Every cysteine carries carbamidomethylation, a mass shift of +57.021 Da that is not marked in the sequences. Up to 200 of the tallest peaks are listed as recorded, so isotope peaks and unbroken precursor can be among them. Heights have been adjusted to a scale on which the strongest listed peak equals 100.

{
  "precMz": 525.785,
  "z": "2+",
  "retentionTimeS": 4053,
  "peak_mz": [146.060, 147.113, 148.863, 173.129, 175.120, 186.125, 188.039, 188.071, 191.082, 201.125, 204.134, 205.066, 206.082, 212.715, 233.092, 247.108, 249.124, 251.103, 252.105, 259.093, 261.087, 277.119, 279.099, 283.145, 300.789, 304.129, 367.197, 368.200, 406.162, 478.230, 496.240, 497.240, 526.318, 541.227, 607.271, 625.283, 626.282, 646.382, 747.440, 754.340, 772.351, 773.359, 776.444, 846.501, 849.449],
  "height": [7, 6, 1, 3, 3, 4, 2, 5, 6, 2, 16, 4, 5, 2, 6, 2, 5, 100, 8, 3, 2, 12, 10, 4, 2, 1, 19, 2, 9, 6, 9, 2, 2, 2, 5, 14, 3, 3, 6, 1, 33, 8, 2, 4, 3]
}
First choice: GM[+15.9949]VTGLTLSR, probability 90%
Modifications: oxidation on M2; Molecular formula: C43H79N13O15S; Calculated mass: 1049.5539 Da; Share of listed intensity explained: 6%; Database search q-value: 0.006; Organism: Rattus norvegicus
Peak identities:
mz,ion
175.120,y1
205.066,b2
304.129,b3
646.382,y6
747.440,y7
846.501,y8
Further peaks fit a co-eluting peptide: DYFEEYGK, 2+, precursor 525.72. Ions: y1 147.113, y2 204.134, b2 279.099, y3 367.197, y4 496.240, y5 625.283, y6 772.351

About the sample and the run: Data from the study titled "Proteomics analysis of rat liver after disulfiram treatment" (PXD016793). Organism of origin: Rattus norvegicus. The digestion used trypsin. Fragmentation: HCD; instrument: Q Exactive.